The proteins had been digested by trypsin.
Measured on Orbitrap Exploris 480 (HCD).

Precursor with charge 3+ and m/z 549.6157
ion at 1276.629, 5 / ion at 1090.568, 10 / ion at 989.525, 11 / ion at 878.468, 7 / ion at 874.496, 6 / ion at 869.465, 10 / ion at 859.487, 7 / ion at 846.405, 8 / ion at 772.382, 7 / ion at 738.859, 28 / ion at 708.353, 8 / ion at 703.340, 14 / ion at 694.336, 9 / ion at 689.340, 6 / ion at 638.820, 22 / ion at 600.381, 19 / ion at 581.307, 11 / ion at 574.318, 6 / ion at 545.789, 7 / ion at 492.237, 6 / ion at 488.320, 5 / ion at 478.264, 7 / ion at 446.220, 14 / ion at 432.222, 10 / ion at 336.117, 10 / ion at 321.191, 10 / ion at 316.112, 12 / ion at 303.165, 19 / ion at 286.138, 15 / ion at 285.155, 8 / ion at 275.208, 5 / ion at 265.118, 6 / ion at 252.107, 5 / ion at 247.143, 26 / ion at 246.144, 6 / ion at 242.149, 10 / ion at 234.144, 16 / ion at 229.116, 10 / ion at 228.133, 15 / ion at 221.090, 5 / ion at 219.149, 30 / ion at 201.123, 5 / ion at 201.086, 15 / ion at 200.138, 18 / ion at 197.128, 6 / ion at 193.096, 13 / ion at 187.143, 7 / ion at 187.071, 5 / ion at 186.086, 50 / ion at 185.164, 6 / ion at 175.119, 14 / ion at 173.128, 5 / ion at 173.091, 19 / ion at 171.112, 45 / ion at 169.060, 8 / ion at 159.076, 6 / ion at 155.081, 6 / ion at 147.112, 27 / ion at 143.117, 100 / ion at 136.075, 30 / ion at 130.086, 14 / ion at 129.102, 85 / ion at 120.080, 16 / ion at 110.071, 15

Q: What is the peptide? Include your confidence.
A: GLAEDATDEEKAAAKK
How sure: secure

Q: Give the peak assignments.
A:
  129.102 y1-H2O
  130.086 y1-NH3
  143.117 a2
  147.112 y1
  171.112 b2
  242.149 b3
  275.208 y2
  316.112 AED internal
  488.320 y5
  545.789 y10^2
  581.307 y11^2
  638.820 y12^2
  694.336 y13-H2O^2
  703.340 y13^2
  738.859 y14^2
  874.496 y8
  989.525 y9
  1090.568 y10
  1276.629 y12

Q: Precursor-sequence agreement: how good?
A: theoretical_mz=549.6126; error=+5.7 ppm.